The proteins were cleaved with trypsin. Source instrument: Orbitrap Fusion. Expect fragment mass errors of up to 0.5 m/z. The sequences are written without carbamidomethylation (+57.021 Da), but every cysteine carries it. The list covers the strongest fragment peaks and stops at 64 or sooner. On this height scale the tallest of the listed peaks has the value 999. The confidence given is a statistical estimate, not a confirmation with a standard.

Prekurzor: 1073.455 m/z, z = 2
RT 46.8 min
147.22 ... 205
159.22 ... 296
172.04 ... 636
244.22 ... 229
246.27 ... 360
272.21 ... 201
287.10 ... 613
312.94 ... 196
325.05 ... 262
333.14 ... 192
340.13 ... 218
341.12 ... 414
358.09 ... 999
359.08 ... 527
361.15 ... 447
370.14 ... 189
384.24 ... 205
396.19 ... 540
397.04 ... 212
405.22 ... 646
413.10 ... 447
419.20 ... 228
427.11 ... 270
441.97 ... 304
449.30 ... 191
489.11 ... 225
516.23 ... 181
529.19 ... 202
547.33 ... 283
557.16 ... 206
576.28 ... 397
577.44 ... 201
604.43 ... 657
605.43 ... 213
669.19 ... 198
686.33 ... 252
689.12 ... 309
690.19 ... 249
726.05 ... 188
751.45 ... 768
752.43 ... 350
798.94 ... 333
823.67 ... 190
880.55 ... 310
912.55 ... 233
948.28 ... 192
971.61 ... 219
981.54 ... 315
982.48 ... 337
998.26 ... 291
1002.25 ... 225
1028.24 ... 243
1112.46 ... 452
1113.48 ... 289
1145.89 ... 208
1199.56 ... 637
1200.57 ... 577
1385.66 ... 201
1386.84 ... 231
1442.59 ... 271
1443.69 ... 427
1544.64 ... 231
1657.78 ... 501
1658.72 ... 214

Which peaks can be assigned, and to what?
358.09 = b4 | 751.45 = y6 | 604.43 = y5 | 1199.56 = y10 | 172.04 = b2 | 287.10 = b3 | 1200.57 = y10 isotope | 1657.78 = y15 | 1112.46 = y9 | 361.15 = y3 | 341.12 = b4-NH3 | 246.27 = y2 | 752.43 = y6 isotope | 981.54 = y8 | 880.55 = y7 | 159.22 = imm(W) | 1113.48 = y9 isotope | 547.33 = y4 | 1442.59 = y12 | 686.33 = b8-H2O | 489.11 = b5 | 340.13 = b4-H2O | 1658.72 = y15 isotope | 605.43 = y5 isotope | 147.22 = y1 | 529.19 = b6-NH3 | 1385.66 = y11

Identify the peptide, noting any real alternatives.
NGDAMGGTGWSMTEFGWDVK
ID confidence: 99%
Not ruled out: none close

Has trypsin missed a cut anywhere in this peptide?
Missed sites: 0.

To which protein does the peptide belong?
Endoglucanase 6 (At1g64390, Q42059), residues 260 to 279; number of other genes with the same peptide: 3.

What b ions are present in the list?
b2, b3, b4 and b5.